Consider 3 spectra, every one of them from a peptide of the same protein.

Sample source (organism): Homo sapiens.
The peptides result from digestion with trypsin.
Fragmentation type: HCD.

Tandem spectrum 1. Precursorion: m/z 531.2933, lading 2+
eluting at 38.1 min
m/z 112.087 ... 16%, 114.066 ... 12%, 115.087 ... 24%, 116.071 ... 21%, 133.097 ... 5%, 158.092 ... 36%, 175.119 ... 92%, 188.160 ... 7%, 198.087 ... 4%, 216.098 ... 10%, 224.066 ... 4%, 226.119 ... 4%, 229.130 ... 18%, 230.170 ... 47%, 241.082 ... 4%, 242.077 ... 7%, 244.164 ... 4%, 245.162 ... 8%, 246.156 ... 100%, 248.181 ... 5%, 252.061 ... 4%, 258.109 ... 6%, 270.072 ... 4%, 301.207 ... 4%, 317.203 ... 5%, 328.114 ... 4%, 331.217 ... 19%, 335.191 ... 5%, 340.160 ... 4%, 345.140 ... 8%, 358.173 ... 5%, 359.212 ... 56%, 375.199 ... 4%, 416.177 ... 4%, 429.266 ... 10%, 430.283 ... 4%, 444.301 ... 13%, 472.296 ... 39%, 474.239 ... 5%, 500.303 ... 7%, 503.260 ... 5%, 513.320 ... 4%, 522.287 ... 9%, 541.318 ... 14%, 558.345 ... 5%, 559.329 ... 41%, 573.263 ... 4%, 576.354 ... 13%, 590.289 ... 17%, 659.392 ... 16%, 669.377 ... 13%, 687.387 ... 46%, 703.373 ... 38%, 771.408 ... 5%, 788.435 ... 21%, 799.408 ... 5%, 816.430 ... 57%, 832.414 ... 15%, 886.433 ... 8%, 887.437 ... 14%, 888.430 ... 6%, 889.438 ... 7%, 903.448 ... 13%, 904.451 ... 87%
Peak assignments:
175.12 y1
246.16 y2
375.20 y3
503.26 y4
590.29 y5
703.37 y6
359.21 b1
472.30 b2
559.33 b3
687.39 b4
816.43 b5
158.09 y1-17
229.13 y2-17
358.17 y3-17
573.26 y5-17
541.32 b3-18
669.38 b4-18
799.41 b5-17
331.22 a1
444.30 a2
659.39 a4
788.44 a5
522.29 parent-18^2+
198.09 int SQ-18
216.10 int SQ
258.11 int QE
345.14 int SQE
416.18 int SQEA
112.09 immonium R-17
230.17 whole tag
Candidates, best first:
* (tmt)-EISQEAR (confidence 99%)

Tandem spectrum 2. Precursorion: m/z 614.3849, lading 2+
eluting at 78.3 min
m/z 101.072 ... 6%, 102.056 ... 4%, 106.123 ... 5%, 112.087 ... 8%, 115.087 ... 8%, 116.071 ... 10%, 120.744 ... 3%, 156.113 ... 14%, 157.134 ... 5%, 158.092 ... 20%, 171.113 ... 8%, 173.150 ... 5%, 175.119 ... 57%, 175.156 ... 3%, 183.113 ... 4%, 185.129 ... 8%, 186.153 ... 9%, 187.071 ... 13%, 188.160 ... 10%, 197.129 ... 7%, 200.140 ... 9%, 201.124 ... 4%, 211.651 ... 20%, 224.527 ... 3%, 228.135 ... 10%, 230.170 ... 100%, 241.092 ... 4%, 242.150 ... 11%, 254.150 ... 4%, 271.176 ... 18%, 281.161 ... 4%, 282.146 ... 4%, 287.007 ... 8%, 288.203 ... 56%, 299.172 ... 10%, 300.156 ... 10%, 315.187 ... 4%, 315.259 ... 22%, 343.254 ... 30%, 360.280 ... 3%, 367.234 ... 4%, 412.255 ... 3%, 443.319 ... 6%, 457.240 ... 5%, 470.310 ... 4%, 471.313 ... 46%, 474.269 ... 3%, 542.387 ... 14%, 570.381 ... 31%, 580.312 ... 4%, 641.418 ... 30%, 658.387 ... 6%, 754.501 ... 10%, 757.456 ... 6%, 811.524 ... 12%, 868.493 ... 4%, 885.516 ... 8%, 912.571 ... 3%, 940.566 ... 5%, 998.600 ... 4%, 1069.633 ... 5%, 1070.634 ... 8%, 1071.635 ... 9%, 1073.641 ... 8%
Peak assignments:
175.12 y1
288.20 y2
474.27 y4
658.39 y6
757.46 y7
885.52 y8
343.25 b1
471.31 b2
570.38 b3
641.42 b4
754.50 b5
811.52 b6
940.57 b7
158.09 y1-17
271.18 y2-17
457.24 y4-17
868.49 y8-17
315.26 a1
443.32 a2
542.39 a3
912.57 a7
157.13 int AL-28
171.11 int VA
185.13 int AL
187.07 int GE
200.14 int QV-28
228.14 int QV
242.15 int ALG
282.15 int LGE-18
299.17 int QVA
300.16 int LGE
412.26 int QVAL
101.07 immonium Q
102.06 immonium E
112.09 immonium R-17
230.17 whole tag
Candidates, best first:
* (tmt)-LQVALGELR (confidence 99%)

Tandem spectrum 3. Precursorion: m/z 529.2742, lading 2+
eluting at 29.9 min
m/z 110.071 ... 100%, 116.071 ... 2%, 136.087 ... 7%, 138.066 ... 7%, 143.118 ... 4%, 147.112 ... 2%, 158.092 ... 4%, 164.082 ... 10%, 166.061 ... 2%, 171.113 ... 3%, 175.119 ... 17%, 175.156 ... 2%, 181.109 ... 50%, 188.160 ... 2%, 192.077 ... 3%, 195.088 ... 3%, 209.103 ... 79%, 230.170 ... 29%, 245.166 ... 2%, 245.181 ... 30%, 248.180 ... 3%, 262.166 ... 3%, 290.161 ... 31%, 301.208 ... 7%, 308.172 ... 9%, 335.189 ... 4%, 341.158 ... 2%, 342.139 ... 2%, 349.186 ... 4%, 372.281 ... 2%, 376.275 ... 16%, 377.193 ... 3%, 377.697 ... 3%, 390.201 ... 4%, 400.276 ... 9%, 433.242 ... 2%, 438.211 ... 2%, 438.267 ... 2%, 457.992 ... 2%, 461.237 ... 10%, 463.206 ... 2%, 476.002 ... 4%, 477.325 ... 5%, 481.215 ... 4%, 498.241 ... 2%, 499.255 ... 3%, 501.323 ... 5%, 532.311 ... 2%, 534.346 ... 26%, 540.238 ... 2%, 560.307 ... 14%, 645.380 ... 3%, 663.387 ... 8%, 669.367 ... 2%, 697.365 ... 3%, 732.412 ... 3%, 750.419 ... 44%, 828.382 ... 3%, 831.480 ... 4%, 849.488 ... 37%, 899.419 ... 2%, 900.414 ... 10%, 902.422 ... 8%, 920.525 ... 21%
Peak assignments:
175.12 y1
498.24 y4
390.20 b1
461.24 b2
560.31 b3
697.37 b4
349.19 b4^2+
377.70 b5^2+
158.09 y1-17
481.22 y4-17
433.24 a2
532.31 a3
669.37 a4
308.17 int AVH
110.07 immonium H
230.17 whole tag
Candidates, best first:
* (tmt)-C(cam)AVHGER (confidence 95%)

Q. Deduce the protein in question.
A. E3 ubiquitin-protein ligase TRIM21 (TRIM21, P19474).

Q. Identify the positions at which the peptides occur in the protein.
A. EISQEAR (78-84), CAVHGER (92-98), LQVALGELR (139-147).

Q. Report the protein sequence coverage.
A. Of 475 residues, they cover 23 (5%).